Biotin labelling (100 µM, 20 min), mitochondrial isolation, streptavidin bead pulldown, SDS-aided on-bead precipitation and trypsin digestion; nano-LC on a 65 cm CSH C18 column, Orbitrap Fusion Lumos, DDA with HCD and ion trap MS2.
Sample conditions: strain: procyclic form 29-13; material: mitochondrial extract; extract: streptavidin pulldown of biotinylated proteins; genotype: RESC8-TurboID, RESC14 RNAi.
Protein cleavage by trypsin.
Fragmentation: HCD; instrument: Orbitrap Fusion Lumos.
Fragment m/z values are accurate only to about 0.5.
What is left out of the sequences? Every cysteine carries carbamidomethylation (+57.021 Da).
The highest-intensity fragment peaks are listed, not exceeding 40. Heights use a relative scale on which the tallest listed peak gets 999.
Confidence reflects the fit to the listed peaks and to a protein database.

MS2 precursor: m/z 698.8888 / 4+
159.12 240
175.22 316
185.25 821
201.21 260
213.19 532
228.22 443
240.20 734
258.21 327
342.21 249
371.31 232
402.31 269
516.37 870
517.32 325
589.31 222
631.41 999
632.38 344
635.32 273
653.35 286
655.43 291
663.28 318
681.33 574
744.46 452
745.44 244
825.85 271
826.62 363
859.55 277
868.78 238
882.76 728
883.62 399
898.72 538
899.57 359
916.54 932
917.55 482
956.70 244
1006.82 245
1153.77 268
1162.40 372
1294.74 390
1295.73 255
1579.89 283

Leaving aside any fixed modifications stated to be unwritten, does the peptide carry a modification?
No, nothing to report.

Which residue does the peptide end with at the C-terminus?
Arginine [R].

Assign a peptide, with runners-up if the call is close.
- VLEKPTLTDGTERPLLIGDLDNLNR | near certain

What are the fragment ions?
y1 at 175.22; a2 at 185.25; b2 at 213.19; b3 at 342.21; y3 at 402.31; y4 at 516.37; y4 M+1 at 517.32; y5 at 631.41; y5 M+1 at 632.38; y6 at 744.46; y6 M+1 at 745.44; b15^2 at 825.85; y7 at 859.55; b16^2 at 882.76; y16^2 at 898.72; y8 at 916.54; y8 M+1 at 917.55; y18^2 at 1006.82; y21^2 at 1162.40

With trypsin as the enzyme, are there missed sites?
None were missed.

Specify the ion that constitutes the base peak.
Assignment for m/z 631.41: y5, i.e. the last 5 residues (DNLNR), charge 1+.